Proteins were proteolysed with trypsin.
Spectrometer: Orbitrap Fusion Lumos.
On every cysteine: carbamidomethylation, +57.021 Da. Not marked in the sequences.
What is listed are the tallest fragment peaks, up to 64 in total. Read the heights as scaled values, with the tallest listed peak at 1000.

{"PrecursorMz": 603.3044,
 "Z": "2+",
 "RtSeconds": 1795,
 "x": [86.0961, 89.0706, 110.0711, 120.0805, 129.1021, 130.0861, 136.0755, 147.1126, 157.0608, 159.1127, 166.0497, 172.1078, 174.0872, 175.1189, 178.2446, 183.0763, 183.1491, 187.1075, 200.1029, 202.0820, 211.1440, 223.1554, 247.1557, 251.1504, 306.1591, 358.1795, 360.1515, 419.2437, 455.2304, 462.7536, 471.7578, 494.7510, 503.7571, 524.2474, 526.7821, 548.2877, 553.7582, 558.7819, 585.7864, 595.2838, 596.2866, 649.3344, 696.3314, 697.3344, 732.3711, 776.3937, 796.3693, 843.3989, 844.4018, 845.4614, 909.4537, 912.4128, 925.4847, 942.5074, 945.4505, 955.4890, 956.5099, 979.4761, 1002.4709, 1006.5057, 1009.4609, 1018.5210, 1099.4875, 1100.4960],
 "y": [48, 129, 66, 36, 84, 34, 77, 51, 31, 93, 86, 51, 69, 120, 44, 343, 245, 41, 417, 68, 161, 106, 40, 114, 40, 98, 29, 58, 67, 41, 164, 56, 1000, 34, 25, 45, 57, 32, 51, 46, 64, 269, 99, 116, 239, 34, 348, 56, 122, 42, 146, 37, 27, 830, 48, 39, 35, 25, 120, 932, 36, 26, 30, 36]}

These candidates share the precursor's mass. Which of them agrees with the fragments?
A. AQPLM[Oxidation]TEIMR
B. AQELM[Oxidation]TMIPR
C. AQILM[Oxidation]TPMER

Candidate A. Match counts for b and y ions: 11 for A, 4 for B and 4 for C.

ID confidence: firm
Assignments: 503.7571: y_8++ | 1006.5057: y_8 | 942.5074: y_8-CH4SO | 200.1029: b_2 | 796.3693: y_6 | 183.0763: b_2-NH3 | 649.3344: y_5 | 183.1491: int PL-CO | 732.3711: y_6-CH4SO | 471.7578: y_8-CH4SO++ | 211.1440: int PL | 909.4537: y_7 | 175.1189: y_1 | 358.1795: int PLM[Oxidation] | 455.2304: y_7++ | 419.2437: y_3 | 494.7510: y_8-H2O++ | 172.1078: a_2 | 86.0961: L/I immonium | 548.2877: y_4 | 306.1591: y_2 | 558.7819: y_9-H2O++
Likely interfering peptide: NSGTFTASFDR, charge 2, m/z 601.77; its peaks: 202.0820: b_2 | 360.1515: b_4 | 524.2474: y_4 | 595.2838: y_5 | 696.3314: y_6 | 843.3989: y_7